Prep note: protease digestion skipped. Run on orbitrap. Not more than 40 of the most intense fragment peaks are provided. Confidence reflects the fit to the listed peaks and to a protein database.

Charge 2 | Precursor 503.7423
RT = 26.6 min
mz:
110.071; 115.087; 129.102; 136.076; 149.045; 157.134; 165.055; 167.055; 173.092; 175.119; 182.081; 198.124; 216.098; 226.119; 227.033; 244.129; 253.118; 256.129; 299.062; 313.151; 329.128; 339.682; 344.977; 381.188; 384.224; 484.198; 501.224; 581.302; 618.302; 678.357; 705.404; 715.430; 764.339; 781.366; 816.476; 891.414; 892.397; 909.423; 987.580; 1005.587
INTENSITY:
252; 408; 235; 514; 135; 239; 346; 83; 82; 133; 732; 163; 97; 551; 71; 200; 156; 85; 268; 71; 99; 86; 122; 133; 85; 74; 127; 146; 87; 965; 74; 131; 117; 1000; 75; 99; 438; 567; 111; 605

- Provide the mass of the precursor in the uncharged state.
  Evaluating 2 × (m/z − 1.00728) gives 1005.470 Da.

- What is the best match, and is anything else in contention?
  PQCPSGRVY (confidence 99%)

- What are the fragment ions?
  136.08 -> immonium Y, 182.08 -> y1, 198.12 -> a2, 226.12 -> b2, 329.13 -> b3, 339.68 -> y6^2+, 581.30 -> y5, 678.36 -> y6, 764.34 -> y7-NH3, 781.37 -> y7, 891.41 -> y8-H2O, 892.40 -> y8-NH3, 909.42 -> y8